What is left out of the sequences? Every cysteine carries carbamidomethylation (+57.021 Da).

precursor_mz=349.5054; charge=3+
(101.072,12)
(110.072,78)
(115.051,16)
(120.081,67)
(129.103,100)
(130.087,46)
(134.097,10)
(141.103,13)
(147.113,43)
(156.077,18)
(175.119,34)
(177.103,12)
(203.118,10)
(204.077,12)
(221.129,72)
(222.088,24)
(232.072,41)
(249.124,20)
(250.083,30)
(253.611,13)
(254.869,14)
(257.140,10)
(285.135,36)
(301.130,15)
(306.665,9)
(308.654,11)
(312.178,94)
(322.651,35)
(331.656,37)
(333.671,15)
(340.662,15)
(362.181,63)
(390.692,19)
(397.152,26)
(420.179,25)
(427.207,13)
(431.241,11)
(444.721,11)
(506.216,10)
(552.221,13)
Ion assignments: 175.119 = y1 +R, 312.178 = y2 +H, 427.207 = y3 +D, 249.124 = b2 +TF, 390.692 = y5-H2O^2+, 221.129 = a2, 110.072 = imm H, 120.081 = imm F
Hits:
1. TFEK[GG]DHR (98%)
Elemental formula: C44H67N15O15
Precursor mass error: +0.3 ppm
Cleavages seen: 4 of 6
Protein match: Eukaryotic translation initiation factor 4E transporter (EIF4ENIF1, Q9NRA8)
Protein positions: 165-171
Measured neutral mass: 1045.494 Da
Order not shown by the fragments: T1-F2, E3-K4

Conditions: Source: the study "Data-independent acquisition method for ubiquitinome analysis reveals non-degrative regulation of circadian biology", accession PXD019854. The sample is from Homo sapiens. Sample conditions: strain: U2OS; material: cells; treatment: MG132 (proteasome inhibitor); dose: 10 µM; time: 4 h; medium: DMEM with 10% fetal bovine serum; extract: diGly (K-ε-GG) antibody enrichment; fraction: pool P1. Digestion was done with trypsin. Mass spectrometer: Q Exactive. Fragmentation method: HCD.